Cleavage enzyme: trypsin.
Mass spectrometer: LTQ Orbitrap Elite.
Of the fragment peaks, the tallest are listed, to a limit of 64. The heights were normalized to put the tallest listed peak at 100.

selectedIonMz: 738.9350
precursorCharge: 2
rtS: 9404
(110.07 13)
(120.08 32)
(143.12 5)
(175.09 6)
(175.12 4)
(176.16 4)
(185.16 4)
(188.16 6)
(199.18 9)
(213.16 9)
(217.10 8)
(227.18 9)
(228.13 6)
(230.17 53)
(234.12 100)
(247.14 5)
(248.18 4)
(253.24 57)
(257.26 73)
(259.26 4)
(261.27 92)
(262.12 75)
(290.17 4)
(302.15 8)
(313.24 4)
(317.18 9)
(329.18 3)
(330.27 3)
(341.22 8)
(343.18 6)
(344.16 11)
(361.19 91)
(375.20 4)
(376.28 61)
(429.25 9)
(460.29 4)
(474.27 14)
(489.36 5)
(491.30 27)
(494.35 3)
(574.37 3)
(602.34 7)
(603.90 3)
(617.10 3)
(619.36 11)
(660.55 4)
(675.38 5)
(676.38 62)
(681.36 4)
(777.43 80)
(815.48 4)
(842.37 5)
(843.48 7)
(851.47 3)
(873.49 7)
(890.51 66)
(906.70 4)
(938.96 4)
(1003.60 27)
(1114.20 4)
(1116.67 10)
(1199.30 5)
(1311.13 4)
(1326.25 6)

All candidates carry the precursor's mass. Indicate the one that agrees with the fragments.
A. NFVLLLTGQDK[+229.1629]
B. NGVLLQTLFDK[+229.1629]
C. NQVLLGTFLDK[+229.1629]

Option A, NFVLLLTGQDK[+229.1629].

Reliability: secure
What each peak is:
234.12 → a2
361.19 → b3
777.43 → y5
262.12 → b2
890.51 → y6
676.38 → y4
376.28 → y1
230.17 → intact tag
120.08 → immonium F
491.30 → y2
1003.60 → y7
474.27 → b4
619.36 → y3
344.16 → b3-NH3
213.16 → int. VL
227.18 → int. LL
199.18 → int. LL-CO
602.34 → y3-NH3
873.49 → y6-NH3
343.18 → b3-H2O
247.14 → int. FV
185.16 → int. VL-CO